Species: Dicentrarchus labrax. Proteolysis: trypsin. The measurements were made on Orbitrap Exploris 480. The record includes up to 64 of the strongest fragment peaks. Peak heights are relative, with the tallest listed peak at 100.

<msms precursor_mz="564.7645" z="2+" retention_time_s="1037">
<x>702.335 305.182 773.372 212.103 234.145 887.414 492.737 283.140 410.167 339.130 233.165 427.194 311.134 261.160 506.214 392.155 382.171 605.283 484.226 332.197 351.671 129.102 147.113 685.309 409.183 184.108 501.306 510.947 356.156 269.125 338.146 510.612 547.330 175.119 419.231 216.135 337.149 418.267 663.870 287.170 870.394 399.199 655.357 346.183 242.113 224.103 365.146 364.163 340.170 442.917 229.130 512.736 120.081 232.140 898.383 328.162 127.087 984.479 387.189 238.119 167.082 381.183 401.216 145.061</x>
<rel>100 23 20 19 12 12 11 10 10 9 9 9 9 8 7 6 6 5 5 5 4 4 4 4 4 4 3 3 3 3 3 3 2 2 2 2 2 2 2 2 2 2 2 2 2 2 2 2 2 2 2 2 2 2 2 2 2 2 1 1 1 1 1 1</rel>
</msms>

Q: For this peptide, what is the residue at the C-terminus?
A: Arginine (R)

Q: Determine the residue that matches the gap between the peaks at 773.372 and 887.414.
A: Spacing 114.042 -> asparagine (N), residue mass 114.043.

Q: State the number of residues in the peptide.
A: 11 residues.

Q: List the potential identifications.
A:
#1 SGPNAPVC[+57.0215]NGR [0.99]

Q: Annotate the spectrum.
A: 702.34 y(6) | 773.37 y(7) | 212.10 PN internal | 887.41 y(8) | 492.74 y(9)²⁺ | 283.14 PNA internal | 410.17 b(5)-NH3 | 339.13 b(4)-NH3 | 427.19 b(5) | 506.21 y(4) | 605.28 y(5) | 484.23 y(9)-NH3²⁺ | 351.67 y(6)²⁺ | 685.31 y(6)-NH3 | 409.18 b(5)-H2O | 184.11 PN-CO internal | 356.16 b(4) | 269.13 GPN internal | 338.15 b(4)-H2O | 175.12 y(1) | 870.39 y(8)-NH3 | 399.20 a(5) | 346.18 y(3) | 242.11 b(3) | 224.10 b(3)-H2O | 512.74 y(10)-NH3²⁺ | 232.14 y(2) | 328.16 a(4) | 387.19 y(7)²⁺ | 145.06 b(2)

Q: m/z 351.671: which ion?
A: mz=351.671; ion=y(6)²⁺; description=the last 6 residues (PVCNGR), charge 2+